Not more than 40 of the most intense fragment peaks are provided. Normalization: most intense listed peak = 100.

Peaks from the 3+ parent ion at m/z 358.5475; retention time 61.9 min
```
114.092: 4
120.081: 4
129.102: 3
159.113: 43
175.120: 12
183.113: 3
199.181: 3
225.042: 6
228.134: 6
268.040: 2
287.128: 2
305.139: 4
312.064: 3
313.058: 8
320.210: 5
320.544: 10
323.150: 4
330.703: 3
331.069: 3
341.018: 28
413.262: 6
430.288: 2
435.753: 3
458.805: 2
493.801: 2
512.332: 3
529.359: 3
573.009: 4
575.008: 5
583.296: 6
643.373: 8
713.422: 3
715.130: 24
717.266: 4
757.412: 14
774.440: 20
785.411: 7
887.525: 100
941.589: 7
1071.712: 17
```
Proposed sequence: SVLNMVVRR
ID confidence: very high, 99%
PTMs: none; Share of listed intensity explained: 56%; From protein: Pre-rRNA-processing protein TSR1 homolog (TSR1, Q2NL82); Protein positions: 592-600; Neutral mass: 1072.621 Da
Annotated peaks: 175.120 y1, 430.288 y3, 529.359 y4, 330.703 y5++, 774.440 y6, 887.525 y7, 493.801 y8++, 413.262 y3-NH3, 512.332 y4-NH3, 643.373 y5-NH3, 757.412 y6-NH3, 435.753 y7-NH3++, 159.113 a2, 228.134 internal-LN

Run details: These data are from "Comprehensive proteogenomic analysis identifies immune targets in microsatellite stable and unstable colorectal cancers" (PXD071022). This one is from Homo sapiens. Recorded for this sample: material: primary tumor tissue (colon); clinical group: colorectal adenocarcinoma; extract: HLA class I peptides (W6/32 immunoprecipitation). Enzyme field: none; sample not digested. The instrument was Orbitrap Ascend.